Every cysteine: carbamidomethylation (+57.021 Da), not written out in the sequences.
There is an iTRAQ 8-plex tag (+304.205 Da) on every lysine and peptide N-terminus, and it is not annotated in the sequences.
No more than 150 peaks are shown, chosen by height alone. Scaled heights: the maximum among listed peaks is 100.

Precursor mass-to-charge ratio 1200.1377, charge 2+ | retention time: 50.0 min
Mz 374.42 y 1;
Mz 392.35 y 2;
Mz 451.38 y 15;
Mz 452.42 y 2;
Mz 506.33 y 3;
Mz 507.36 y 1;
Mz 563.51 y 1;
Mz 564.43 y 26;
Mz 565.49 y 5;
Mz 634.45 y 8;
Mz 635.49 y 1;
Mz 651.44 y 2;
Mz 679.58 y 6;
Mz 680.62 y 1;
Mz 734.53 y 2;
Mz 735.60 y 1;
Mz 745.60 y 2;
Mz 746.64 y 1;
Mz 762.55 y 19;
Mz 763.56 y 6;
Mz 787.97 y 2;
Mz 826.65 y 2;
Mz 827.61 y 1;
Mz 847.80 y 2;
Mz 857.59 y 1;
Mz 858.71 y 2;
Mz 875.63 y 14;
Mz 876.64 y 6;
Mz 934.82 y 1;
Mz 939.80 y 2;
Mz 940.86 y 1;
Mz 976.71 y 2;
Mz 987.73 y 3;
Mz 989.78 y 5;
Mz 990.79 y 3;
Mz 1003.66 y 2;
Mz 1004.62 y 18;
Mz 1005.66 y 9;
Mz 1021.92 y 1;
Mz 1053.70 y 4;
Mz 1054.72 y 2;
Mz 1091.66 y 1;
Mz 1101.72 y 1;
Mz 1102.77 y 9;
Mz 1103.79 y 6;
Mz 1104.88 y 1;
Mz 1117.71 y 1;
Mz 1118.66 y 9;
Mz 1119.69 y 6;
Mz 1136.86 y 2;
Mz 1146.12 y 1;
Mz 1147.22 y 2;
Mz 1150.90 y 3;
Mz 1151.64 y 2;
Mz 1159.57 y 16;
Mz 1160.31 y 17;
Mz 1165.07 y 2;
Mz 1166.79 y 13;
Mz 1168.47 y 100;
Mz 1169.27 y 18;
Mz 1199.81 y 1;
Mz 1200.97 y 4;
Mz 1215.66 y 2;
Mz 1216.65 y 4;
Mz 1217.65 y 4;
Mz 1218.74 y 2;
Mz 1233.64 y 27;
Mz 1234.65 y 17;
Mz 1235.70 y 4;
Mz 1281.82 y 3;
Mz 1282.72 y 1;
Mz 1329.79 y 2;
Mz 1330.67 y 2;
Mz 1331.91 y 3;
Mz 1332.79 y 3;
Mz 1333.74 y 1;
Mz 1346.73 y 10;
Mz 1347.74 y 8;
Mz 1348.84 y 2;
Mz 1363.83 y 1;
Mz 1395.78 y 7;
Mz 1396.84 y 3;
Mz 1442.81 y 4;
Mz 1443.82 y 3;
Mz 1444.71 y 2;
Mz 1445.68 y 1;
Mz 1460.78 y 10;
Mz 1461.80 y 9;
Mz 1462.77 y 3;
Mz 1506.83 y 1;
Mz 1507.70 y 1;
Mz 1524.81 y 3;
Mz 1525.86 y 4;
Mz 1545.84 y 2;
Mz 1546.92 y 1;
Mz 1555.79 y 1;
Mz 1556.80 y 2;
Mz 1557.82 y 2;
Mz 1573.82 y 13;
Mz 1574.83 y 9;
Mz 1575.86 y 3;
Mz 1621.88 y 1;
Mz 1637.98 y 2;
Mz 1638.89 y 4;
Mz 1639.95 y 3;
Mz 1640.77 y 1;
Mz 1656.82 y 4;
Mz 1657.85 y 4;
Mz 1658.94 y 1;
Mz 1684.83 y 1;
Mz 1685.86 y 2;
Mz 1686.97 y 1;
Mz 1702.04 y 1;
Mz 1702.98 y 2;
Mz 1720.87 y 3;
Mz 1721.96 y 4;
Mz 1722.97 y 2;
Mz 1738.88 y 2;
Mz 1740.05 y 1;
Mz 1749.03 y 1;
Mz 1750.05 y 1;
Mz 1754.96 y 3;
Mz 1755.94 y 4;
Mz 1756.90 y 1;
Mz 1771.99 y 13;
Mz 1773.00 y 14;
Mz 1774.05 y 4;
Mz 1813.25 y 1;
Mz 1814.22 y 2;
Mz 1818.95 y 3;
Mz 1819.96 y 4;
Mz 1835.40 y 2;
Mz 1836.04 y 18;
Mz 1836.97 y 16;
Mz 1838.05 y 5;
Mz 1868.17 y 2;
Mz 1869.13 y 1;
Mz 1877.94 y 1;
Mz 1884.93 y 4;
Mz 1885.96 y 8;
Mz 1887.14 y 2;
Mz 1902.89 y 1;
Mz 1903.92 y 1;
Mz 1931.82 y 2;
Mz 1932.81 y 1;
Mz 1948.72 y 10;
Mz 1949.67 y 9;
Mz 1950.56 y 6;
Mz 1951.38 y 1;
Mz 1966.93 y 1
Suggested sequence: SNQQLENDLNLM[+15.9949]DIK, 99%
Modifications: oxidation on M12
Molecular formula: C87[13C]14H171N27[15N]2O35S
Intensity explained: 47%
Bond coverage: 13 of 14
Measured neutral mass: 2398.261 Da
Identified fragments: y1 = 451.38, y2 = 564.43, y3 = 679.58, y6 = 1053.70, y7 = 1166.79, y8 = 1281.82, y9 = 1395.78, y10 = 1524.81, b2 = 506.33, b3 = 634.45, b4 = 762.55, b5 = 875.63, b6 = 1004.62, b7 = 1118.66, b8 = 1233.64, b9 = 1346.73, b10 = 1460.78, b11 = 1573.82, b12 = 1720.87, b13 = 1836.04, b8-18 = 1215.66, b8-17 = 1216.65, b9-17 = 1329.79, b10-18 = 1442.81, b11-17 = 1556.80, b13-17 = 1818.95, a4 = 734.53, y1 13C = 452.42, y2 13C = 565.49, b3 13C = 635.49, y3 13C = 680.62, b4 13C = 763.56, b5 13C = 876.64, b6 13C = 1005.66, y6 13C = 1054.72, b7 13C = 1119.69, b8-17 13C = 1217.65, b8 13C = 1234.65, y8 13C = 1282.72, b9-17 13C = 1330.67, b9 13C = 1347.74, y9 13C = 1396.84, b10 13C = 1461.80, b11-17 13C = 1557.82, b11 13C = 1574.83, b13-17 13C = 1819.96, b13 13C = 1836.97

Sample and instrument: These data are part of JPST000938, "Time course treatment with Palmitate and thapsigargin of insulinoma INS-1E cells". Taxonomy: Rattus rattus. Digestion protease: trypsin. Tandem mass spectra were obtained on LTQ Orbitrap Velos by means of CID fragmentation. Fragments were measured at unit resolution, so match them within 0.5 m/z.